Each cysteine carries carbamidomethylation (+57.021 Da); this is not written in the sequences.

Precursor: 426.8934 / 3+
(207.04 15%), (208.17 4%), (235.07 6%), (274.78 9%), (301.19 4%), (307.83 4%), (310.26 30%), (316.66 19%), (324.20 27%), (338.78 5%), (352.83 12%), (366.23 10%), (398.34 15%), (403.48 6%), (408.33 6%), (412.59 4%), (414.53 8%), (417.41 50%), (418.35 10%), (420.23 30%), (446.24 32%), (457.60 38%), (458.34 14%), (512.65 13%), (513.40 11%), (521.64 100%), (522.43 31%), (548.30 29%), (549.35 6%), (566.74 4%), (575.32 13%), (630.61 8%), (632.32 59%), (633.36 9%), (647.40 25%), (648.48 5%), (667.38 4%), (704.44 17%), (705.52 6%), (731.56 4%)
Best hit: VRYEVGEGIEK
Confidence in the match: 0.99
Could also be: nothing close
Mods: none
Precursor mass error: -2.5 ppm
Share of listed intensity explained: 51%
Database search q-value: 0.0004
Taxon: Bacillus subtilis
What each peak is: 274.78 b4^2; 307.83 y6-H2O^2; 316.66 y6^2; 324.20 b5^2; 352.83 b6^2; 366.23 y7^2; 408.33 b7-H2O^2; 417.41 b7^2; 446.24 y4; 512.65 y9^2; 548.30 b4; 549.35 b4 isotope; 566.74 b10^2; 575.32 y5; 632.32 y6; 633.36 y6 isotope; 647.40 b5; 648.48 b5 isotope; 704.44 b6; 705.52 b6 isotope; 731.56 y7

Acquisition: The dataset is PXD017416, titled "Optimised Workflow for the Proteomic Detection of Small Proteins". The biological material was derived from Bacillus subtilis subsp. subtilis str. 168. The sample: strain: 168 trp+; material: cells (intracellular proteins); extract: Lys-C digest; method: LTQ Orbitrap Elite, CID. Fragmentation = CID. Fragment tolerance: 0.5 m/z.